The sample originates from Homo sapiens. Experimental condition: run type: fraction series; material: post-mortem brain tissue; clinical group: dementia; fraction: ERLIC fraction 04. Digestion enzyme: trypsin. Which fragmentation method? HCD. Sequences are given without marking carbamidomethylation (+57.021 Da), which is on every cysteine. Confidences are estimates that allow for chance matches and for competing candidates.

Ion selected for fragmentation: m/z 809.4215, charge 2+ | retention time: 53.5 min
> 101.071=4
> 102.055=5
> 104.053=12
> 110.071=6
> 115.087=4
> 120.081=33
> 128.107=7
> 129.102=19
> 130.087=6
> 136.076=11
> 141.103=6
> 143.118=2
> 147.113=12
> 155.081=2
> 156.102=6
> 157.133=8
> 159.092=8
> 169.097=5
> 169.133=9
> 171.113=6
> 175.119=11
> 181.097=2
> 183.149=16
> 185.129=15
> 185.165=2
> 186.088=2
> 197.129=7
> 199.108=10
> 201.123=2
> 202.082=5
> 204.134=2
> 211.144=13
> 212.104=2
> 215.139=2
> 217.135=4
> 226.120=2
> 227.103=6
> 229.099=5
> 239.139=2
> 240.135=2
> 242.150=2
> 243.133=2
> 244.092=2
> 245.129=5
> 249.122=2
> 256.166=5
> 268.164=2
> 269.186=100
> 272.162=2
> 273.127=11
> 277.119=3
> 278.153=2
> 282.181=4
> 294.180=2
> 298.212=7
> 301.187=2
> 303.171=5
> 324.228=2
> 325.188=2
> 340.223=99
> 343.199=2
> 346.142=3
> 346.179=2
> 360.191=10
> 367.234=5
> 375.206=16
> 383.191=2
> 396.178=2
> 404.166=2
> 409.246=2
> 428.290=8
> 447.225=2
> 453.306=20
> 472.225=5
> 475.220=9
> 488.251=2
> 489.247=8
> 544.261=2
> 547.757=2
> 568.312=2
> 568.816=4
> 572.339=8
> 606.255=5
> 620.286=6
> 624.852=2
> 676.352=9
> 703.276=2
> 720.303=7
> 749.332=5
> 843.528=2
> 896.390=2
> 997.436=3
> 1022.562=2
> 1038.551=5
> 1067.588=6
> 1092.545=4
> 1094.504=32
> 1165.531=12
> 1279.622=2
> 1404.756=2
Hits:
  [+42.0106]-ILALAPTFEMNPMK (99%)
Modified residues: acetylation on the N-terminus
Intensity explained: 67%
Bond coverage: 13 of 13
Protein match: Contactin-1 (CNTN1, Q12860)
Residues: 408-421
Taxon: Homo sapiens
Observed mass: 1616.828 Da
Residues whose order the peaks leave open: none
Peak annotations:
102.055 → E immonium
104.053 → M immonium
120.081 → F immonium
128.107 → a1+
129.102 → y1-H2O+
130.087 → y1-NH3+
141.103 → internal-AP-CO
147.113 → y1+
156.102 → b1+
157.133 → internal-LA-CO
169.097 → internal-AP
171.113 → internal-PT-CO
181.097 → internal-PT-H2O
185.129 → internal-LA
199.108 → internal-PT
212.104 → internal-NP
229.099 → internal-PM
249.122 → internal-TF
256.166 → internal-ALA
269.186 → b2+
277.119 → internal-FE
278.153 → y2+
282.181 → internal-LAP
298.212 → internal-LAL
340.223 → b3+
346.179 → internal-PTF
375.206 → y3+
453.306 → b4+
472.225 → y4-NH3+
475.220 → internal-PTFE
489.247 → y4+
547.757 → y9++
606.255 → internal-PTFEM
620.286 → y5+
720.303 → internal-PTFEMN
749.332 → y6+
896.390 → y7+
997.436 → y8+
1094.504 → y9+
1165.531 → y10+